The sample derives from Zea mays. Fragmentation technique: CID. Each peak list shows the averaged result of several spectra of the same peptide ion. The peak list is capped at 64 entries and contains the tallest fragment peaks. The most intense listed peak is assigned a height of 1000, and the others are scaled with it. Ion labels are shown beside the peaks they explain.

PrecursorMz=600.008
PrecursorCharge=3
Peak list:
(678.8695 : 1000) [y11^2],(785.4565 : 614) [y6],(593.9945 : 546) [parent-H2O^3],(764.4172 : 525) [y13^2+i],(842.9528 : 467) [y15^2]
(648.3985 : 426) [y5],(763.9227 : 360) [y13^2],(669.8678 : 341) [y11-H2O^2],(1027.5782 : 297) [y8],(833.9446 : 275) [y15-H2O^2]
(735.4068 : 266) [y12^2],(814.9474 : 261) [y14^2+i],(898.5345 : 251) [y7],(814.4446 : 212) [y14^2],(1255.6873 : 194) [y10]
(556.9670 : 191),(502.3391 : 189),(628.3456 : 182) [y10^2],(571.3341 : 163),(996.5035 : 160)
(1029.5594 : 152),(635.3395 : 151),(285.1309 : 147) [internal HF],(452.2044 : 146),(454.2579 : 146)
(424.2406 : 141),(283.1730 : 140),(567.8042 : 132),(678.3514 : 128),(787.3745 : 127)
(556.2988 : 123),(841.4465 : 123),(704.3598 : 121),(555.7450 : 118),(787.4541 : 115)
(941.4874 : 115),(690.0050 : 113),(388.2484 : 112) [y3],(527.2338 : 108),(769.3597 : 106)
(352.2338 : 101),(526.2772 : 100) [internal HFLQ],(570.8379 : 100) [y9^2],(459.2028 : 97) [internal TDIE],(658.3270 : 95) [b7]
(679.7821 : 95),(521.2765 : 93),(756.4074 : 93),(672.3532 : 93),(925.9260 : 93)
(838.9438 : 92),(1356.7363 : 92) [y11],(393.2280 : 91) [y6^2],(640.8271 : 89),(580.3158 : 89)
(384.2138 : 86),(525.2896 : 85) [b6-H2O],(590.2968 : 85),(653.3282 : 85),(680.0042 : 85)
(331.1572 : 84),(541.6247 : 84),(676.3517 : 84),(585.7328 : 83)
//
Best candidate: LGTGITDIEIHFLQIK (confidence 99%)
Modified residues: none
Chemical formula: C83H136N20O24
Matched intensity: 61%
Bond coverage: 12 of 15
Stretches of unproven order: F12-L13, Q14-K16